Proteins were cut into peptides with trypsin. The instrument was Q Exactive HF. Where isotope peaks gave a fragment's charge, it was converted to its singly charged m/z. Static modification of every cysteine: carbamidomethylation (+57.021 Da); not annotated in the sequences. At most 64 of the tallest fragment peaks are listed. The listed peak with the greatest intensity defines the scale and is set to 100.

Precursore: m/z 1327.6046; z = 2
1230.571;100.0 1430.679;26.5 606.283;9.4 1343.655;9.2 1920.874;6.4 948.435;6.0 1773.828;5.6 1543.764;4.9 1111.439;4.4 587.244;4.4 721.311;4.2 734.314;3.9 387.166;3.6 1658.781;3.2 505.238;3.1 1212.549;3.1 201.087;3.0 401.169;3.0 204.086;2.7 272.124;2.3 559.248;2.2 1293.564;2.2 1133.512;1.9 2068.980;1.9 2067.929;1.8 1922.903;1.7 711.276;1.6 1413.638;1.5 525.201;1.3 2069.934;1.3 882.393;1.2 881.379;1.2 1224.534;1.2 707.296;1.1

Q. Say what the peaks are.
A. 505.238: y(4), 606.283: y(5), 721.311: y(6), 948.435: y(8), 1133.512: y(10), 1230.571: y(11), 1343.655: y(12), 1430.679: y(13), 1543.764: y(14), 1658.781: y(15), 1773.828: y(16), 1920.874: y(17), 2067.929: y(18), 201.087: b(2), 272.124: b(3), 401.169: b(4), 587.244: b(5), 734.314: b(6), 881.379: b(7), 1111.439: b(9), 1224.534: b(10), 1212.549: y(11)-H2O, 1413.638: y(13)-NH3, 1293.564: b(11)-H2O, 559.248: a(5), 387.166: internal AEW, 525.201: internal FFDD

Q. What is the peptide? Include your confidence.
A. AEAEWFFDDISLPGQNIDTSNER - 99%

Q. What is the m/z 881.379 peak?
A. The peak at m/z 881.379 belongs to b(7), i.e. the first 7 residues (AEAEWFF), charge 1+.

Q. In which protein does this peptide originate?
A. Titin isoform X1 (ttn.1, A0AC58GHJ4), residues 7304 to 7326.

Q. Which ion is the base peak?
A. Peak m/z 1230.571 -> y(11): the last 11 residues (PGQNIDTSNER), charge 1+.

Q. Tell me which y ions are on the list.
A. y4, y5, y6, y8, y10, y11, y12, y13, y14, y15, y16, y17 and y18.